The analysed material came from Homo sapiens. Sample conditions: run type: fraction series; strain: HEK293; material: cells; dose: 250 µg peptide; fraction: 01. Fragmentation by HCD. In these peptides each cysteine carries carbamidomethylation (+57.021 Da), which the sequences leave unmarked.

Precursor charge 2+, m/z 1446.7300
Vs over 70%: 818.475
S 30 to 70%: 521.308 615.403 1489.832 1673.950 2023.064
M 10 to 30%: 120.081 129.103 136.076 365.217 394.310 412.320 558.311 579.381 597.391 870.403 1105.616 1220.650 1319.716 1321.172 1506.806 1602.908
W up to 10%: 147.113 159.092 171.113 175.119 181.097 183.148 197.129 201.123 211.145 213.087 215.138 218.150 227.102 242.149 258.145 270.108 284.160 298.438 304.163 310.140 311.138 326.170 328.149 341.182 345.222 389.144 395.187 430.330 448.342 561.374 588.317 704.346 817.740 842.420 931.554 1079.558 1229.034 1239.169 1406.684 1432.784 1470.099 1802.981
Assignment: WSDLGPDVGYEAIGLVDSSLPTVGVFAK - firm
Modified residues: none | Monoisotopic mass: 2891.4593 Da | Precursor neutral mass: 2891.445 Da | Stretches of unproven order: W1-D3, L4-V8, G9-Y10, P21-V23, G24-V25
Peak assignments:
y1 147.113
y2 218.150
y3 365.217
y5 521.308
y8 818.475
y9 931.554
y11 1105.616
y12 1220.650
y13 1319.716
y14 1432.784
y15 1489.832
y16 1602.908
y17 1673.950
y18 1802.981
y20 2023.064
b3 389.144
b8 870.403
y1-H2O 129.103
y2-NH3 201.123
int. LG 171.113
int. LP-CO 183.148
int. LP 211.145
int. PD 213.087
int. AIG 242.149
int. TVG 258.145
int. GPD 270.108
int. GVF 304.163
Imm-F 120.081
Imm-Y 136.076
Imm-W 159.092